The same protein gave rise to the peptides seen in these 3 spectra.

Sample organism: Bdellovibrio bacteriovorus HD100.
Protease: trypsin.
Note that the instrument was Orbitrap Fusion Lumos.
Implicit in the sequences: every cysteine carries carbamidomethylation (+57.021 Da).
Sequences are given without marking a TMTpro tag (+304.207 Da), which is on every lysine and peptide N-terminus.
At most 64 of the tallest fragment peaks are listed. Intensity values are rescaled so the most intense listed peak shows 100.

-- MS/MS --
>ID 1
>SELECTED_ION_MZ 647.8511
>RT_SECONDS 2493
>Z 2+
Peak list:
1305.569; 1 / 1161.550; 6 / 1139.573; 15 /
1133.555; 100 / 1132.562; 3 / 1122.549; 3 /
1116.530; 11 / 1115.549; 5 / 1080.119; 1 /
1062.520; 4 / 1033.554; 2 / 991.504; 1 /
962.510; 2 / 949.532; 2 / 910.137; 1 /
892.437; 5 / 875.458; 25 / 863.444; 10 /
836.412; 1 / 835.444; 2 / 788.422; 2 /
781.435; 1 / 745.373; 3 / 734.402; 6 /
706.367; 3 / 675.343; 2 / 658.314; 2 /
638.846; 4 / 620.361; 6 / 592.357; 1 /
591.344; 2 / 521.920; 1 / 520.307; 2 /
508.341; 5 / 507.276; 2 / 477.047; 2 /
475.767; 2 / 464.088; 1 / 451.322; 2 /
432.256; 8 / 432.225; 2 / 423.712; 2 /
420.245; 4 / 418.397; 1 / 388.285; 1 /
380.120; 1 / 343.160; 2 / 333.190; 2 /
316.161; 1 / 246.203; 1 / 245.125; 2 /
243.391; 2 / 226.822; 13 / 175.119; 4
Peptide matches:
1. DSLNEVASR (99%)
Peaks accounted for:
y1 175.119
y2-17 245.125
y3-17 316.161
y3 333.190
internal NEV 343.160
b1 420.245
y4 432.256
b2 507.276
a3 592.357
b3 620.361
precursor-18^2 638.846
y6-17 658.314
y6 675.343
b4 734.402
y7 788.422
a5 835.444
b5 863.444
y8 875.458
b6 962.510
b7 1033.554

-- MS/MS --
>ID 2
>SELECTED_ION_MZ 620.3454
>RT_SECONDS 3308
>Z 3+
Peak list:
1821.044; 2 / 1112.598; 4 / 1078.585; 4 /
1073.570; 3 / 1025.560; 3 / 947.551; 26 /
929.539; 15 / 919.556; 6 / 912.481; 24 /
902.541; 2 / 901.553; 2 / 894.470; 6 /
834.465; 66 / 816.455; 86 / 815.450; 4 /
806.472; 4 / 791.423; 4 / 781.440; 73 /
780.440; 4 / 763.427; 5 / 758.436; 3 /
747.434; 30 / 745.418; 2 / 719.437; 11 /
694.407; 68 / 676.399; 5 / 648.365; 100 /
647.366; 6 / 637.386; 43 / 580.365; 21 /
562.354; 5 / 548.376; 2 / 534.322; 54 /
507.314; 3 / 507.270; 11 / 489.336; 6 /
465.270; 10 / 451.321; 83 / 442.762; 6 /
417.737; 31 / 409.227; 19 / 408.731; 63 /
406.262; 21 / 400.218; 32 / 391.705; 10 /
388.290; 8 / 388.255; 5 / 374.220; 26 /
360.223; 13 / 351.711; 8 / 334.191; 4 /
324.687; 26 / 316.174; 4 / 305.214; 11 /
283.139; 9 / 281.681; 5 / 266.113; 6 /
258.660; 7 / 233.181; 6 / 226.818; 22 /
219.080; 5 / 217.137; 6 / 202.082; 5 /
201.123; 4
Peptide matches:
1. TQNVSLMSGGEK (99%)
Peaks accounted for:
internal SL 201.123
internal SGG 202.082
internal MS 219.080
y2-18^2 281.681
whole tag 305.214
b1 406.262
y1 451.321
b2 534.322
y2-18 562.354
y2 580.365
y3 637.386
b3 648.365
y4-18 676.399
y4 694.407
a4 719.437
b4 747.434
y5-18 763.427
y5 781.440
a5 806.472
b5-18 816.455
b5 834.465
y6-18 894.470
y6 912.481
a6 919.556
b6-18 929.539
b6 947.551
y7 1025.560
b7 1078.585
y8 1112.598

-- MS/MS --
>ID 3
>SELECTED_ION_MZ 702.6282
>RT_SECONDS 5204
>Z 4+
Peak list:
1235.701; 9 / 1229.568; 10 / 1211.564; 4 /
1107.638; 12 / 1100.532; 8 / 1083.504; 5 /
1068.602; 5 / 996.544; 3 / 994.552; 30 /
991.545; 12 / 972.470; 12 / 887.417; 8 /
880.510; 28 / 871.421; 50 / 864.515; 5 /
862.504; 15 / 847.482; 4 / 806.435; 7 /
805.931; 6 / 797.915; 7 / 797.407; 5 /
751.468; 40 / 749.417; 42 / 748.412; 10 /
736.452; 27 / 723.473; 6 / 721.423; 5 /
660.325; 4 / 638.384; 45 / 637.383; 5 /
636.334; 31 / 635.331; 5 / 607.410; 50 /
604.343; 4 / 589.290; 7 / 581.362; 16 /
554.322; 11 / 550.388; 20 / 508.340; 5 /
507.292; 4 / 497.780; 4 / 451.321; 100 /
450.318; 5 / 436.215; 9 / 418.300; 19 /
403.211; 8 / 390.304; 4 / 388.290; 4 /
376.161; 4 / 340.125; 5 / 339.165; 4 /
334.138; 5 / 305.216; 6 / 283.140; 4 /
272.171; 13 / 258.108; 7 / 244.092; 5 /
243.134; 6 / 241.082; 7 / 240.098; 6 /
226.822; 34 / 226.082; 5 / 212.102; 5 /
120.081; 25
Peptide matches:
1. LYGLENLQNNFEGFQEGVK (99%)
Peaks accounted for:
immonium F 120.081
internal EN-18 226.082
internal QE-18 240.098
internal LE 243.134
internal EN 244.092
internal QE 258.108
whole tag 305.216
internal FEG 334.138
internal NNF 376.161
a1 390.304
b1 418.300
y1 451.321
y6-17^2 497.780
y2 550.388
b2 581.362
y3 607.410
b3 638.384
a4 723.473
y4 736.452
b4 751.468
y5-17 847.482
b5-18 862.504
y5 864.515
b5 880.510
b6 994.552
y7 1068.602
b7 1107.638
b8 1235.701

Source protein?
Chromosome partition protein Smc (smc, Q6MNS9).

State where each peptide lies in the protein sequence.
DSLNEVASR (487-495), LYGLENLQNNFEGFQEGVK (496-514), TQNVSLMSGGEK (1096-1107).

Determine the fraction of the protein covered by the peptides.
Coverage 3% (40/1195 residues).